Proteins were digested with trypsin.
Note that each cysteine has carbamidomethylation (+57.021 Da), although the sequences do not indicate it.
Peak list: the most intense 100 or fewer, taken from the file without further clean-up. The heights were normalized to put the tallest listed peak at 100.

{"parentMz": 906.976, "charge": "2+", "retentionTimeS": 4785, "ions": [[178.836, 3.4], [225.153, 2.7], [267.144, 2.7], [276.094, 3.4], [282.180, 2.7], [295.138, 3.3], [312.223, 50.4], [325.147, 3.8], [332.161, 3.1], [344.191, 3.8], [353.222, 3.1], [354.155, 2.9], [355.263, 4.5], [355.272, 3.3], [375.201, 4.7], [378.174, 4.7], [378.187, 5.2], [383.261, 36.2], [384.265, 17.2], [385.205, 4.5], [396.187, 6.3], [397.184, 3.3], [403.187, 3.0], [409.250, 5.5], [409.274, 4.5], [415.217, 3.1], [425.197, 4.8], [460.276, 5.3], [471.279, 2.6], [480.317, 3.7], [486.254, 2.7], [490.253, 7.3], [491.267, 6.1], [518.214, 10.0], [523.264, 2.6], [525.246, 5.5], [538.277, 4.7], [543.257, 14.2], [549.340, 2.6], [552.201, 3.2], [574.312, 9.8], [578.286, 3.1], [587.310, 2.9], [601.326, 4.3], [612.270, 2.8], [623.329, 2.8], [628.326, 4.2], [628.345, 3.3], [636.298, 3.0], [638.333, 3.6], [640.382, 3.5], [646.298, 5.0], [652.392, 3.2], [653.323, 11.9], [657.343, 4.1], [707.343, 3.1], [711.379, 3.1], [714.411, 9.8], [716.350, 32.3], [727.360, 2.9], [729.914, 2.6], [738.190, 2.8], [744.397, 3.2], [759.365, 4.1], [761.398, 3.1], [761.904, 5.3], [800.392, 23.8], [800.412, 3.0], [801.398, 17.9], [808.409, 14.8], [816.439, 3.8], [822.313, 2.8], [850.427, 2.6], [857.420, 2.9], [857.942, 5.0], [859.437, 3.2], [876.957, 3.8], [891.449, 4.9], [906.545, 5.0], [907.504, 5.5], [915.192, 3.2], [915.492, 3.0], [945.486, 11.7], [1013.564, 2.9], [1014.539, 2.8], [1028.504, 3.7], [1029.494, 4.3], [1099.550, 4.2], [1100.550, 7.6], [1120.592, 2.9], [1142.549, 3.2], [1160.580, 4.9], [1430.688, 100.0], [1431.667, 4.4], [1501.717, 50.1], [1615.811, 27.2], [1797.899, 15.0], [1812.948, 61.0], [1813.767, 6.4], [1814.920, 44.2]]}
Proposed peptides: {"VVIAPSFADIFYGNTAK": "confident"}
Elemental formula: C86H129N19O24
Monoisotopic mass: 1811.9458 Da
Intensity explained: 48%
Cleavages seen: 8 of 16
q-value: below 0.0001
Neutral mass: 1811.937 Da
Fragment annotation: 282.18 (int. IAP) | 312.22 (b3) | 332.16 (int. PSF) | 355.27 (a4) | 383.26 (b4) | 384.27 (b4 M+1) | 480.32 (b5) | 490.25 (y5) | 549.34 (b6-H2O) | 636.30 (y6-NH3) | 653.32 (y6) | 707.34 (y13-NH3^2) | 714.41 (b7) | 800.39 (y7) | 801.40 (y7 M+1) | 1013.56 (b10) | 1028.50 (y9) | 1099.55 (y10) | 1430.69 (y13) | 1501.72 (y14) | 1812.95 (precursor)